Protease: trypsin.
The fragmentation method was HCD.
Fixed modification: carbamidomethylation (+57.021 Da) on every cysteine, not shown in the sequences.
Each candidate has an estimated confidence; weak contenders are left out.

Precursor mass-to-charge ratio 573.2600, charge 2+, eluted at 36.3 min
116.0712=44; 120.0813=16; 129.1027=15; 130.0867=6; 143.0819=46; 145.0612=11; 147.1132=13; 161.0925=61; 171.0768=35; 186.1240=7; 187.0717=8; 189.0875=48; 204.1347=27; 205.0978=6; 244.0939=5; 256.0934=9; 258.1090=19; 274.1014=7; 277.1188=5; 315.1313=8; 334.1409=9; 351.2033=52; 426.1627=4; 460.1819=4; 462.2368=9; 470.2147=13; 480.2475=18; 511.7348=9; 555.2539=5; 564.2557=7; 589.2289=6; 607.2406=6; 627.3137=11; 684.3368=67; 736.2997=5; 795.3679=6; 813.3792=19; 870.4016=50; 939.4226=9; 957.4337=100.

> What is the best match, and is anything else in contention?
STSGEGFQ[+0.9840]FGK
Match confidence: 99%
Not ruled out: none

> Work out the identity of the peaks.
* 147.1132 = y1
* 204.1347 = y2
* 351.2033 = y3
* 480.2475 = y4
* 627.3137 = y5
* 684.3368 = y6
* 813.3792 = y7
* 870.4016 = y8
* 957.4337 = y9
* 189.0875 = b2
* 129.1027 = y1-H2O
* 130.0867 = y1-NH3
* 186.1240 = y2-H2O
* 462.2368 = y4-H2O
* 795.3679 = y7-H2O
* 939.4226 = y9-H2O
* 470.2147 = y9-H2O++
* 171.0768 = b2-H2O
* 258.1090 = b3-H2O
* 315.1313 = b4-H2O
* 161.0925 = a2
* 564.2557 = precursor-H2O++
* 145.0612 = int SG
* 187.0717 = int GE
* 205.0978 = int GF
* 244.0939 = int GEG
* 256.0934 = int SGE-H2O
* 274.1014 = int SGE
* 277.1188 = int FQ[+0.9840]
* 334.1409 = int EGF
* 120.0813 = immonium F

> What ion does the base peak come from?
The peak at m/z 957.4337 is assigned to y9, which represents the last 9 residues (SGEGFQFGK), charge 1+.

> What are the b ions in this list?
b2.